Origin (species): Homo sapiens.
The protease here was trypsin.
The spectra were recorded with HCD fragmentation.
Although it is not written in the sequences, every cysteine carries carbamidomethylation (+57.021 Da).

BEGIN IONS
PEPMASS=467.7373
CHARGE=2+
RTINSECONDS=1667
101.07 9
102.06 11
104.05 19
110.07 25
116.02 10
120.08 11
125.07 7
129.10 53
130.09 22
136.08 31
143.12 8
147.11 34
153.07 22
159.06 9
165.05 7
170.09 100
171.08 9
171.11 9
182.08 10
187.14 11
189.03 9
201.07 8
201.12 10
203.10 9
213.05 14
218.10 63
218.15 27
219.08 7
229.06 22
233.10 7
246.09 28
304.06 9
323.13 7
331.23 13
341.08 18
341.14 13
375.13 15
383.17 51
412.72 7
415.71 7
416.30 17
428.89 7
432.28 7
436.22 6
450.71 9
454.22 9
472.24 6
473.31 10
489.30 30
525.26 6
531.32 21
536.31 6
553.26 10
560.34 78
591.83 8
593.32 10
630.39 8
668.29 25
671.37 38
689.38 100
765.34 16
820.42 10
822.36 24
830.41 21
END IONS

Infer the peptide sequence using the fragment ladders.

Precursor m/z 467.7373, charge 2+, neutral mass 933.460 Da.

Series: y; read from: C-terminus; start: water plus a proton (19.018):
y1 147.11: +128.09 = K
y2 218.15: +71.04 = A
y3 331.23: +113.08 = L/I
y4 432.28: +101.05 = T
y5 489.30: +57.02 = G
y6 560.34: +71.04 = A
y7 689.38: +129.04 = E
y8 820.42: +131.04 = M
Difference between MH+ and the last y ion: 114.05 = N

From a start of one proton (1.007), the b ions read from the N-terminal end:
b2 246.09: +245.08 = a gap that could be M + N
b3 375.13: +129.04 = E

The match is NMEAGTLAK (calculated mass 933.459 Da). Caveat: nothing in these steps tells L from I.

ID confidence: very high
Labelled peaks: 102.06 [imm(E)], 104.05 [imm(M)], 129.10 [y1-H2O], 130.09 [y1-NH3], 147.11 [y1], 201.12 [y2-NH3], 218.10 [a2], 218.15 [y2], 229.06 [b2-NH3], 246.09 [b2], 331.23 [y3], 375.13 [b3], 432.28 [y4], 489.30 [y5], 560.34 [y6], 671.37 [y7-H2O], 689.38 [y7], 820.42 [y8]